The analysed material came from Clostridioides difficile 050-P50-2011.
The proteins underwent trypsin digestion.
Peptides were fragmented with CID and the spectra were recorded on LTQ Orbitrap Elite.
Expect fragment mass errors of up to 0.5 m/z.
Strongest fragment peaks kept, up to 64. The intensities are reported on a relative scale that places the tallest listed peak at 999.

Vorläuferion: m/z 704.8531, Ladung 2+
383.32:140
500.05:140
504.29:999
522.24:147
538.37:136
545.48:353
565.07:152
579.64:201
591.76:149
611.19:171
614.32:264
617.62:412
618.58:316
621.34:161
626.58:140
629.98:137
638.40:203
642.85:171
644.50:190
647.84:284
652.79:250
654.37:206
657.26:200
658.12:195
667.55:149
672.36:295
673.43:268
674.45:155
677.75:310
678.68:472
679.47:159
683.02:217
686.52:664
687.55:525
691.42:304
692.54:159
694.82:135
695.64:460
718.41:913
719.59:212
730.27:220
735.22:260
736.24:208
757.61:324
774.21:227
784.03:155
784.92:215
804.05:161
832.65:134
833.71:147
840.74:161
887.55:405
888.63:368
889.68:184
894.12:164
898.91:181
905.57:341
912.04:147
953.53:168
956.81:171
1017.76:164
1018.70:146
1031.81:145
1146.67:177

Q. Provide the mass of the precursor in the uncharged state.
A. Neutral mass: 1407.692 Da; formula: (m/z − 1.00728) × 2.

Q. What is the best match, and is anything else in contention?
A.
  FDEEGITIPYPK: 99%

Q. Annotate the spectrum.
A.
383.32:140 unknown
500.05:140 unknown
504.29:999 y4
522.24:147 unknown
538.37:136 unknown
545.48:353 unknown
565.07:152 unknown
579.64:201 unknown
591.76:149 unknown
611.19:171 unknown
614.32:264 unknown
617.62:412 y5
618.58:316 unknown
621.34:161 unknown
626.58:140 unknown
629.98:137 unknown
638.40:203 unknown
642.85:171 unknown
644.50:190 unknown
647.84:284 unknown
652.79:250 unknown
654.37:206 unknown
657.26:200 unknown
658.12:195 unknown
667.55:149 unknown
672.36:295 unknown
673.43:268 unknown
674.45:155 unknown
677.75:310 unknown
678.68:472 unknown
679.47:159 unknown
683.02:217 unknown
686.52:664 unknown
687.55:525 unknown
691.42:304 b6
692.54:159 b6 iso1
694.82:135 unknown
695.64:460 precursor-H2O 2+
718.41:913 y6
719.59:212 y6 iso1
730.27:220 unknown
735.22:260 unknown
736.24:208 unknown
757.61:324 unknown
774.21:227 unknown
784.03:155 unknown
784.92:215 unknown
804.05:161 unknown
832.65:134 unknown
833.71:147 unknown
840.74:161 unknown
887.55:405 b8-H2O
888.63:368 y8
889.68:184 y8 iso1
894.12:164 unknown
898.91:181 unknown
905.57:341 b8
912.04:147 unknown
953.53:168 unknown
956.81:171 unknown
1017.76:164 y9
1018.70:146 unknown
1031.81:145 unknown
1146.67:177 y10

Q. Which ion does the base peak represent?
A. m/z 504.29: y4, the last 4 residues (PYPK), charge 1+.

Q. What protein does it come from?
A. Mechanosensitive ion channel protein,MscS family (mscS_1, A0AAX3H005), residues 272 to 283; it is shared, with other genes numbering 1.

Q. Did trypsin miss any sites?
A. No, none.

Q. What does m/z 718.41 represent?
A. The ion y6 gives the peak at m/z 718.41; it corresponds to the last 6 residues (TIPYPK), charge 1+.